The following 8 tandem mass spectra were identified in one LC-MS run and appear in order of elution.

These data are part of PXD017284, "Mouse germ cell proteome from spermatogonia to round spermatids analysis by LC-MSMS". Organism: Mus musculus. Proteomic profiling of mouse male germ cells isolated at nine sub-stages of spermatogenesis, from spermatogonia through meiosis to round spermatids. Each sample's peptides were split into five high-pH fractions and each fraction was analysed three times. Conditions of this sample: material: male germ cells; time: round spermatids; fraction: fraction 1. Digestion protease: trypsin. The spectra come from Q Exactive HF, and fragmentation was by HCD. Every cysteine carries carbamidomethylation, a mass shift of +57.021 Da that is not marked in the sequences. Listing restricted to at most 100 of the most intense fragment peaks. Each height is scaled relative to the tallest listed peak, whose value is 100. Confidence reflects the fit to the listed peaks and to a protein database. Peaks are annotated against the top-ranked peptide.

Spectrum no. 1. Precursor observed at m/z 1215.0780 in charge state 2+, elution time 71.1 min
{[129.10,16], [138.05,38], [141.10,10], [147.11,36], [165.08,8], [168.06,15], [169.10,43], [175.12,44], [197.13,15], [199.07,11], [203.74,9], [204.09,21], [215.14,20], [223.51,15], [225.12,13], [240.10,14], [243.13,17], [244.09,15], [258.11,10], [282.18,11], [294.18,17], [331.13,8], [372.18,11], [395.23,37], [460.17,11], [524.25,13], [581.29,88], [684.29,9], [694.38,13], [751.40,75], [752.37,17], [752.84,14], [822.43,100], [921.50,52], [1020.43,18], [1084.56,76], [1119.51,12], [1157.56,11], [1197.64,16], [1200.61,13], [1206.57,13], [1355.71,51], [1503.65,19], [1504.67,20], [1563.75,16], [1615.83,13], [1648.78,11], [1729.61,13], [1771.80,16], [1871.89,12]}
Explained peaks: 129.10 (y1-H2O); 147.11 (y1); 215.14 (a2); 225.12 (b2-H2O); 240.10 (internal-EQ-H2O); 243.13 (b2); 244.09 (internal-QD); 258.11 (internal-EQ); 294.18 (y2); 372.18 (b3); 395.23 (y3); 581.29 (y5); 694.38 (y6); 751.40 (y7); 822.43 (y8); 921.50 (y9); 1084.56 (y10); 1197.64 (y11); 1355.71 (y13)
Suggested sequence: ELEQDSENQGTIYVAGIGETFK isolated at M+1, 99%

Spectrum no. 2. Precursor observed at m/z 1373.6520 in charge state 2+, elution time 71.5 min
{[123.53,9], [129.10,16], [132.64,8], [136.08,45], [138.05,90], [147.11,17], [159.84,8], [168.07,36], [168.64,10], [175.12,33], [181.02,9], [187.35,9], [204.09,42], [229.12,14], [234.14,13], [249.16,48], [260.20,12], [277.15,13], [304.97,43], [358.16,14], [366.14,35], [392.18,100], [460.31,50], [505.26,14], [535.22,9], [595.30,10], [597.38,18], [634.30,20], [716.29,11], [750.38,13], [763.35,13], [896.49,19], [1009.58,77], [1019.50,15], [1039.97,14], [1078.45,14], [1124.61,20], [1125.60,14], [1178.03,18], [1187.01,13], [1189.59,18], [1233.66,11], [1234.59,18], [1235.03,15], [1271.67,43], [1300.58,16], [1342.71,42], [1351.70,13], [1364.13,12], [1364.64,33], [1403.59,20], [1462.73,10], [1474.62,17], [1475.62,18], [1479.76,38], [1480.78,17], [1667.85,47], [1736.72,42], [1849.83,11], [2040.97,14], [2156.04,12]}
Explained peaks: 129.10 (y1-H2O); 136.08 (imm. Y); 147.11 (y1); 229.12 (internal-LD); 249.16 (a2); 260.20 (y2); 277.15 (b2); 358.16 (internal-DLE); 392.18 (b3); 460.31 (y4); 505.26 (b4); 597.38 (y5); 634.30 (b5); 763.35 (b6); 896.49 (y8); 1009.58 (y9); 1078.45 (b9); 1124.61 (y10); 1187.01 (b21++); 1235.03 (b22-NH3++); 1271.67 (y11); 1342.71 (y12); 1364.13 (parent-H2O++); 1364.64 (parent-NH3++); 1403.59 (b12); 1462.73 (y13-NH3); 1474.62 (b13); 1475.62 (b13 isotope); 1479.76 (y13); 1667.85 (y15); 1736.72 (b15); 1849.83 (b16)
Suggested sequence: YLDLEEEADSTHAFDLGQNHSIIK isolated at M+1, 99%

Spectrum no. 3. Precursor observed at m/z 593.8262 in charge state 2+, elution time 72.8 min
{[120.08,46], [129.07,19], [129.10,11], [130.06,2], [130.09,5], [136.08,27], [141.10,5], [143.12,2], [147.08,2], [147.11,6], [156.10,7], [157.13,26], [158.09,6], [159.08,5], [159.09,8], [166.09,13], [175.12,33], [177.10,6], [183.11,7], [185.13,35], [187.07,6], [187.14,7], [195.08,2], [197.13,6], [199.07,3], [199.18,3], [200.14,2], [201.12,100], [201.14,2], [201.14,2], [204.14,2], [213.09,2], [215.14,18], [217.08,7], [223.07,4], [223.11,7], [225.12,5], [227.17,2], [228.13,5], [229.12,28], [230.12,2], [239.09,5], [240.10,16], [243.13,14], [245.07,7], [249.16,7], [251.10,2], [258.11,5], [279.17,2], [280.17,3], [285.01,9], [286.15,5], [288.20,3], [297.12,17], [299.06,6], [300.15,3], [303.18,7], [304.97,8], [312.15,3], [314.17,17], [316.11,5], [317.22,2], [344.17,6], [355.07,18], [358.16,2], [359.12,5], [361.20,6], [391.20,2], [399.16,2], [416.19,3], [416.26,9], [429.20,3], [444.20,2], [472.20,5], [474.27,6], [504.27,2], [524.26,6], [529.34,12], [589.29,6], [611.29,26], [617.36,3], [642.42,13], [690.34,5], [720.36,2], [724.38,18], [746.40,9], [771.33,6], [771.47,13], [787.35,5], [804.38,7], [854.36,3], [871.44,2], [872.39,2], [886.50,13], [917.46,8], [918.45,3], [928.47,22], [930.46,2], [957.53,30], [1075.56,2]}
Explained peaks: 158.09 (y1-NH3); 175.12 (y1); 201.12 (a2); 229.12 (b2); 286.15 (y2-NH3); 300.15 (b3); 303.18 (y2); 316.11 (internal-ADE); 358.16 (internal-DEL); 416.26 (y3); 529.34 (y4); 642.42 (y5); 771.47 (y6); 886.50 (y7); 957.53 (y8)
Suggested sequence: DIADELLLQR isolated at M+1, 99%

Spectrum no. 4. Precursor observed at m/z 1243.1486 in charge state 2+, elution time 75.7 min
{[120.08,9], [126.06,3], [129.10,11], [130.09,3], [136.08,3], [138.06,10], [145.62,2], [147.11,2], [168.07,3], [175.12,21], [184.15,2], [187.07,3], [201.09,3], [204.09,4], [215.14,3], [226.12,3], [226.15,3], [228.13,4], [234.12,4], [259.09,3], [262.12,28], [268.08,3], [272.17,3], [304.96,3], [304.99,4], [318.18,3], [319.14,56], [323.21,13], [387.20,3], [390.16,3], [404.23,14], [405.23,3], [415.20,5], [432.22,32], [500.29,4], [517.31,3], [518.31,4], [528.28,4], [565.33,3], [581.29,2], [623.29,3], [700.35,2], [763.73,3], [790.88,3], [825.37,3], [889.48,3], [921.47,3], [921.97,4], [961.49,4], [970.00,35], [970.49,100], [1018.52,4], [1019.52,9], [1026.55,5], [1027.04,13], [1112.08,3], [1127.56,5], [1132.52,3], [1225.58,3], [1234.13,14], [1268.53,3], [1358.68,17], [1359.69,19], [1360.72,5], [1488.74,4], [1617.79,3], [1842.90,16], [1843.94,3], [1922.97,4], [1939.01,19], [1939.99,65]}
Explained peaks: 120.08 (imm. F); 175.12 (y1); 234.12 (a2); 262.12 (b2); 318.18 (internal-FGI); 319.14 (b3); 323.21 (internal-PPK); 404.23 (a4); 415.20 (b4-NH3); 432.22 (b4); 518.31 (y4); 528.28 (b5-NH3); 581.29 (internal-PPKEE); 889.48 (y7); 921.47 (y15++); 921.97 (y15++ isotope); 961.49 (y16-NH3++); 970.00 (y16++); 970.49 (y16++ isotope); 1018.52 (y8); 1026.55 (y17++); 1358.68 (y11); 1359.69 (y11 isotope); 1939.01 (y16)
Suggested sequence: NFGILPPKEEPKDEIEEMVLR isolated at M+2, 99%

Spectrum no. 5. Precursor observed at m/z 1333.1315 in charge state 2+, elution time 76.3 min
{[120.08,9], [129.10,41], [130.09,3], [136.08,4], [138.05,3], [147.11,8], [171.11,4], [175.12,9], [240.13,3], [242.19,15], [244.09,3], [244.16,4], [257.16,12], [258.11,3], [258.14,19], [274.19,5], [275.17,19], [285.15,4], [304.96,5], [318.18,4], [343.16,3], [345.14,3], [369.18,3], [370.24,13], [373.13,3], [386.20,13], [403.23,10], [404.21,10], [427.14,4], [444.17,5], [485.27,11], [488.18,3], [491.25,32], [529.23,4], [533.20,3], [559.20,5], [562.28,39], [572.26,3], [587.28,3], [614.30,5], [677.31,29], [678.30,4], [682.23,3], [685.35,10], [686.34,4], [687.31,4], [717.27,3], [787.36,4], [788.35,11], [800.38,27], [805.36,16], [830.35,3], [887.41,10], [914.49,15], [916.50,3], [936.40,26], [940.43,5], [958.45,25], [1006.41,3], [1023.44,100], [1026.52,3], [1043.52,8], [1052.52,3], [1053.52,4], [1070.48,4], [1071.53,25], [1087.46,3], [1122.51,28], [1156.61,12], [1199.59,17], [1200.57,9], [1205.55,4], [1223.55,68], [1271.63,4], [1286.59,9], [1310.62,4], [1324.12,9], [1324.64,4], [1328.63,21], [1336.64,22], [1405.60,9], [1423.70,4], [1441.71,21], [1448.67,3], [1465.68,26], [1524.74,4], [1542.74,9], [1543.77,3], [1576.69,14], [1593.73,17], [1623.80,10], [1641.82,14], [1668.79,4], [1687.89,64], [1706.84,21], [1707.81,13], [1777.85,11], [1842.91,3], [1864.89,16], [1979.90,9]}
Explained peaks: 129.10 (y1-H2O); 130.09 (y1-NH3); 147.11 (y1); 242.19 (b2); 244.09 (internal-QD); 257.16 (y2-H2O); 258.11 (internal-QE); 258.14 (y2-NH3); 275.17 (y2); 345.14 (internal-SEQ); 370.24 (b3); 373.13 (internal-QDE); 386.20 (y3-H2O); 404.21 (y3); 444.17 (internal-QDEA); 485.27 (b4); 491.25 (y4); 562.28 (y5); 677.31 (y6); 685.35 (b6); 787.36 (y7-H2O); 788.35 (y7-NH3); 800.38 (b7); 805.36 (y7); 887.41 (b8); 936.40 (y8); 940.43 (b9-H2O); 958.45 (b9); 1006.41 (y9-NH3); 1023.44 (y9); 1053.52 (b10-H2O); 1071.53 (b10); 1122.51 (y10); 1199.59 (b11); 1205.55 (y11-H2O); 1223.55 (y11); 1310.62 (b12-H2O); 1324.12 (parent-NH3++); 1328.63 (b12); 1336.64 (y12); 1423.70 (b13-H2O); 1441.71 (b13); 1448.67 (y13-NH3); 1465.68 (y13); 1524.74 (b14-H2O); 1576.69 (y14-NH3); 1593.73 (y14); 1623.80 (b15-H2O); 1641.82 (b15); 1706.84 (y15); 1777.85 (y16); 1864.89 (y17); 1979.90 (y18)
Suggested sequence: IKQDEADSALQEITVSMQDASEQK isolated at M+1, 99%

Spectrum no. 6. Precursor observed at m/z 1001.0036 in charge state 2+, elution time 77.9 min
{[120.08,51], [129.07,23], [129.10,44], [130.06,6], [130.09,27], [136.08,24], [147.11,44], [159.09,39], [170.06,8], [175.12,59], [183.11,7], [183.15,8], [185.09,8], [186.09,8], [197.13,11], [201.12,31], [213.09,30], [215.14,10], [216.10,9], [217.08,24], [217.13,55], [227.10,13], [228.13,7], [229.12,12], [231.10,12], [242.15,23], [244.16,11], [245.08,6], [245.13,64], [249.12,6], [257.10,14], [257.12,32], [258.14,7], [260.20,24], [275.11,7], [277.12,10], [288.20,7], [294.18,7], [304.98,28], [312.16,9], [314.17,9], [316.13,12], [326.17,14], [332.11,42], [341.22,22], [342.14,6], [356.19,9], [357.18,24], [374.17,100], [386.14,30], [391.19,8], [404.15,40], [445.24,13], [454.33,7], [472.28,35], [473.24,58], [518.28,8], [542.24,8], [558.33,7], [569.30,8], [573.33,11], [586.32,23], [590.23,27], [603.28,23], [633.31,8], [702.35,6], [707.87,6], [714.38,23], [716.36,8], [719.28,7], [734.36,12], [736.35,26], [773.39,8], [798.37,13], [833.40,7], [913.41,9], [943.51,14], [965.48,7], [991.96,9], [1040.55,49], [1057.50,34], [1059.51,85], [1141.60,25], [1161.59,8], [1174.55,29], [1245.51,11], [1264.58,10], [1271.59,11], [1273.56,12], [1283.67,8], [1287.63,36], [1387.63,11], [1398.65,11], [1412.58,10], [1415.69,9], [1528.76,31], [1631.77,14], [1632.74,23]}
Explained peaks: 120.08 (imm. F); 129.10 (y1-H2O); 130.09 (y1-NH3); 147.11 (y1); 217.13 (a2); 245.13 (b2); 260.20 (y2); 326.17 (internal-IDP); 341.22 (internal-VLQ); 357.18 (internal-QID); 374.17 (b3); 445.24 (a4); 473.24 (b4); 518.28 (y4); 542.24 (internal-PEVTD); 558.33 (a5); 586.32 (b5); 633.31 (y5); 714.38 (b6); 734.36 (y6); 1059.51 (y9); 1174.55 (y10); 1287.63 (y11); 1398.65 (y12-NH3); 1415.69 (y12); 1528.76 (y13)
Suggested sequence: PFEVLQIDPEVTDEEIK, 99%

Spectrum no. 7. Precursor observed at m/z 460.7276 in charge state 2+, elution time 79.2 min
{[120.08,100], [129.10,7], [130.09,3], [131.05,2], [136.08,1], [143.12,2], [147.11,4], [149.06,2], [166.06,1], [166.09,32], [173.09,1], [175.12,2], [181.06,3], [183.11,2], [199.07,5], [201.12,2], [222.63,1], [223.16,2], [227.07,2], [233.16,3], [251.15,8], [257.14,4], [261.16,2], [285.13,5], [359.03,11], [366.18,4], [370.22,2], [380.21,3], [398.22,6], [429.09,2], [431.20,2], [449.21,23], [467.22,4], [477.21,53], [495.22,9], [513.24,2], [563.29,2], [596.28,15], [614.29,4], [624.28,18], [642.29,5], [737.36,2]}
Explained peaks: 120.08 (imm. F); 166.09 (y1); 223.16 (internal-LH-CO); 227.07 (b2-H2O); 251.15 (internal-LH); 257.14 (internal-HF-CO); 261.16 (y2-H2O); 285.13 (internal-HF); 366.18 (internal-DLH); 398.22 (internal-LHF); 467.22 (a4); 477.21 (b4-H2O); 495.22 (b4); 513.24 (internal-DLHF); 563.29 (y4); 624.28 (b5-H2O); 642.29 (b5); 737.36 (b6-H2O)
Suggested sequence: EDLHFLF, 95%

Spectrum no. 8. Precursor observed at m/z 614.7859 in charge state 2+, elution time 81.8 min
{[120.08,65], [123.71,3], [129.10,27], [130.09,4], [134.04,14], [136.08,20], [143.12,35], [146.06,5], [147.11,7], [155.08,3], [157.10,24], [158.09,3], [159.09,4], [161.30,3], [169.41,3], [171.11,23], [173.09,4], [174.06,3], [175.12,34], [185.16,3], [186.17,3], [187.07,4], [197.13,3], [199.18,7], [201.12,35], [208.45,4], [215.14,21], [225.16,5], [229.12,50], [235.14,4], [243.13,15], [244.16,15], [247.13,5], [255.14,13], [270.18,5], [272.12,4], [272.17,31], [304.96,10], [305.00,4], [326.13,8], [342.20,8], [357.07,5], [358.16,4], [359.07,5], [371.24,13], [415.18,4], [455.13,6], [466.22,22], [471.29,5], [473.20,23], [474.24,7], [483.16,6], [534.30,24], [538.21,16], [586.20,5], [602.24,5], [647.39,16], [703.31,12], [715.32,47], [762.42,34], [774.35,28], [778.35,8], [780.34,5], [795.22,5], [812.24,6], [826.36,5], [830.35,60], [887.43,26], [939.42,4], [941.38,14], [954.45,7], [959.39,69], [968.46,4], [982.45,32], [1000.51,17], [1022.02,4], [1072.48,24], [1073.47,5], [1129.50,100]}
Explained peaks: 120.08 (imm. F); 129.10 (a2); 134.04 (y1); 143.12 (internal-GL-CO); 157.10 (b2); 171.11 (internal-GL); 215.14 (internal-LE-CO); 229.12 (y2-H2O); 243.13 (internal-LE); 247.13 (y2); 270.18 (b3); 358.16 (internal-LED); 415.18 (internal-GLED); 602.24 (y5); 715.32 (y6); 778.35 (b7); 830.35 (y7); 941.38 (y8-H2O); 954.45 (a9); 959.39 (y8); 982.45 (b9); 1072.48 (y9); 1129.50 (y10)
Suggested sequence: VGLEDIEFGLD, carrying a sodium ion in place of a proton (+21.982 Da) at an undetermined site, 90%